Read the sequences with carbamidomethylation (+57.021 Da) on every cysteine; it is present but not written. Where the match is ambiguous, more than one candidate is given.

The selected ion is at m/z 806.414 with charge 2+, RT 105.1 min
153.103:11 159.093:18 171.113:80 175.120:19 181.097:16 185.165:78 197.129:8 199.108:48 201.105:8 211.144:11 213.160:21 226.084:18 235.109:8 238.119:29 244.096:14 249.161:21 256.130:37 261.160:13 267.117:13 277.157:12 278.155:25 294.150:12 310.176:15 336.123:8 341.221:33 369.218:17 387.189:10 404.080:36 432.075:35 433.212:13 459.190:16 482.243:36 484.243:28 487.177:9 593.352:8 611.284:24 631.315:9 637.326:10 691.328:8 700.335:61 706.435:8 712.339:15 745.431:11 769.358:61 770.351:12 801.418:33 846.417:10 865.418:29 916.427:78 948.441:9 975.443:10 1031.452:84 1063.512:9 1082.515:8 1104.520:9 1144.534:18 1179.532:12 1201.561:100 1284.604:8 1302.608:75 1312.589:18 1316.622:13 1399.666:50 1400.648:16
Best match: LVPTGLDFGTEGFMK [90%]
Elemental formula: C74H114N16O22S
Monoisotopic mass: 1610.8014 Da
Matched intensity: 64%
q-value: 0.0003
Protein match: SAM-dependent MTase RsmB/NOP-type domain-containing protein (A0A8R1WJQ0)
Protein positions: 555-569
Precursor neutral mass: 1610.813 Da
Labelled peaks: 171.113 internal GL, 181.097 internal PT-18, 185.165 a2, 197.129 internal VP, 199.108 internal PT, 213.160 b2, 238.119 internal PTG-18, 256.130 internal PTG, 278.155 y2, 387.189 internal TGLD, 433.212 internal GLDF, 482.243 y4, 484.243 internal PTGLD, 611.284 y5, 631.315 internal PTGLDF, 691.328 y13-18(2+), 700.335 y13(2+), 712.339 y6, 769.358 y7, 916.427 y8, 1031.452 y9, 1144.534 y10, 1201.561 y11, 1284.604 y12-18, 1302.608 y12, 1399.666 y13

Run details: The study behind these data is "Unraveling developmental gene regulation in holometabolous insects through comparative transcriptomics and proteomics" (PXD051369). Derived from Bombyx mori. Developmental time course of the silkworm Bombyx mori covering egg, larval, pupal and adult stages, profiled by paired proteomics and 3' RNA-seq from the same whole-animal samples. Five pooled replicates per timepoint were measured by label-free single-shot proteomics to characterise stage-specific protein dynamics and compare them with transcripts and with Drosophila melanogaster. Experimental condition: material: whole animal; time: pupa, day 3 post-pupation; stage: pupa. Digestion protease: trypsin. The measurements used Orbitrap Exploris 480 as the mass spectrometer and HCD for fragmentation.